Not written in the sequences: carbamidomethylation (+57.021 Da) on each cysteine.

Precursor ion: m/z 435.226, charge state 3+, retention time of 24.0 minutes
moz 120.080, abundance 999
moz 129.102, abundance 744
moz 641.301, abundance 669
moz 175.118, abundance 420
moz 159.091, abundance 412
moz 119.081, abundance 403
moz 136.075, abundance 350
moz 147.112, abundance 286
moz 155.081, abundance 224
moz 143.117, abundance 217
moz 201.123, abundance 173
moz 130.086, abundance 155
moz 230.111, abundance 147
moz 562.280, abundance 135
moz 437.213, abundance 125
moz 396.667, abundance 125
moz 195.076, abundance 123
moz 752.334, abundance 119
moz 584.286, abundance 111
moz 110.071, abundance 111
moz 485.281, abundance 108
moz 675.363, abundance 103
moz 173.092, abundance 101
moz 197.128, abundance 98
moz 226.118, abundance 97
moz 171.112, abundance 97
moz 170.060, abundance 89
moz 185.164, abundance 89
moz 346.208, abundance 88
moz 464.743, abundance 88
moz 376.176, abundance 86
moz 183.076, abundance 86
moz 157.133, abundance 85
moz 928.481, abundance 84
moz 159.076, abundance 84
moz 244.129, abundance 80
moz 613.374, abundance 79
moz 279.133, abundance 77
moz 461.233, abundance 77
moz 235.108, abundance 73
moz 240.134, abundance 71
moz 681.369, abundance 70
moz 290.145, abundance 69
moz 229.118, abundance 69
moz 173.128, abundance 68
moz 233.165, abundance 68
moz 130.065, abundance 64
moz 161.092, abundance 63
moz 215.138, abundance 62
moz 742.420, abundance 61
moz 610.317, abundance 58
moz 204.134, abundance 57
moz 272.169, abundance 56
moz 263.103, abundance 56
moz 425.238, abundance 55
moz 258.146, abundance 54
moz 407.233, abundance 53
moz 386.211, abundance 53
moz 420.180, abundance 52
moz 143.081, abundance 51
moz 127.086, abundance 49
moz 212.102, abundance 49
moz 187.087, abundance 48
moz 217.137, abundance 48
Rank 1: FDIDAEKVNPR, near certain, 99%
Mods: none | Molecular formula: C57H90N16O19 | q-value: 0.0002 | Observed mass: 1302.656 Da | Residues whose order the peaks leave open: F1-D2
Fragment ions:
ion	m/z
y1	175.118
y2	272.169
y3	386.211
y4	485.281
y5	613.374
y6	742.420
y7++	407.233
y8	928.481
y8++	464.743
b2	263.103
a2	235.108
imm. F	120.080

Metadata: Conditions of this sample: organism: human gut metagenome; material: feces (ex vivo cultured gut microbiota). Digestion of the proteins employed trypsin. Tandem mass spectra were obtained on Orbitrap Exploris 480 by means of HCD fragmentation.